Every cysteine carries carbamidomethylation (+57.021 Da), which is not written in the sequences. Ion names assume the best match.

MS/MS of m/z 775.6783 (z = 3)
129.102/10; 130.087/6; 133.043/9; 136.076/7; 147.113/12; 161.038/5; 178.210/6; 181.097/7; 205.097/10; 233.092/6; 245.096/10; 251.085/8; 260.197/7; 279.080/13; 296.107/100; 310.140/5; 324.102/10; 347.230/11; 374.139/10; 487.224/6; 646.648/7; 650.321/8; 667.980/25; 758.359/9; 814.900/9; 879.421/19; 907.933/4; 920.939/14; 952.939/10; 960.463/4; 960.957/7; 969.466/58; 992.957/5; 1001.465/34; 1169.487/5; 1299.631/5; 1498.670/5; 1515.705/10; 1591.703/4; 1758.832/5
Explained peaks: 296.107 [a2], 969.466 [y16-CH4SO++], 1001.465 [y16++], 667.980 [y16+++], 879.421 [y14++], 920.939 [y15-CH4SO++], 147.113 [y1], 347.230 [y3], 1515.705 [y12], 129.102 [y1-H2O], 245.096 [PM(+15.99) internal], 324.102 [b2], 374.139 [PM(+15.99)E internal], 952.939 [y15++], 758.359 [y12++], 133.043 [a1], 814.900 [y13++], 650.321 [y10++], 136.076 [imm. Y], 260.197 [y2], 130.087 [y1-NH3], 487.224 [PM(+15.99)EI internal], 992.957 [y16-NH3++], 1299.631 [y10], 1498.670 [y12-NH3]
Top candidate: CYPM(+15.99)EISEYRENFNESLK
Estimated confidence: 99%
Other candidates: none in contention
Chemical formula: C100H149N25O35S2
Theoretical neutral mass: 2324.0089 Da
Mass error: +1.8 ppm
Stretches of unproven order: C1-Y2, S7-E8, Y9-E15

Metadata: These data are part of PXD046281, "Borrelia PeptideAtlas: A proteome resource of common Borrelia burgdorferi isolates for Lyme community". The material is from Borreliella burgdorferi. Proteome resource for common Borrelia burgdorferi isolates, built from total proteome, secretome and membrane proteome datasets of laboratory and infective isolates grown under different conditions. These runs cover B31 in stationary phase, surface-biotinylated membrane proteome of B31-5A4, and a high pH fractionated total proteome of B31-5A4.